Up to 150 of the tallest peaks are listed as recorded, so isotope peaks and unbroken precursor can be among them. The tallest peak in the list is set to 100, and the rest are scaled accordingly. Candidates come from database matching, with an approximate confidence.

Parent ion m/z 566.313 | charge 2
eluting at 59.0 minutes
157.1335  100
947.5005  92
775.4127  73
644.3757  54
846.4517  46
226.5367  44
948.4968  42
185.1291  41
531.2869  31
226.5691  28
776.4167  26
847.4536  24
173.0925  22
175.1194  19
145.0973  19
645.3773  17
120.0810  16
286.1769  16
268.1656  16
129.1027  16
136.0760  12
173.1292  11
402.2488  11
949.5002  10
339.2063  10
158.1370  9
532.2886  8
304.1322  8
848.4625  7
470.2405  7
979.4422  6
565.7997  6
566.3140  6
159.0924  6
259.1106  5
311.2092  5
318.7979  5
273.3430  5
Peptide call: AITAMIENIR, probability 0.99
Modified residues: none
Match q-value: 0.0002
Protein: NAD-binding protein (FOMPIDRAFT_161248, S8EHP8)
What each peak is: 145.0973: internal-TA-CO; 157.1335: a2; 158.1370: a2 isotope; 173.0925: internal-TA; 175.1194: y1; 185.1291: b2; 268.1656: b3-H2O; 286.1769: b3; 304.1322: internal-TAM; 339.2063: b4-H2O; 402.2488: y3; 470.2405: b5-H2O; 531.2869: y4; 532.2886: y4 isotope; 566.3140: prec++; 644.3757: y5; 645.3773: y5 isotope; 775.4127: y6; 776.4167: y6 isotope; 846.4517: y7; 847.4536: y7 isotope; 848.4625: y7 2nd isotope; 947.5005: y8; 948.4968: y8 isotope; 949.5002: y8 2nd isotope

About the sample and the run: Sample: Fomitopsis pinicola. Protein digestion was performed with trypsin. The mass spectrometer used for acquisition was Orbitrap Exploris 480.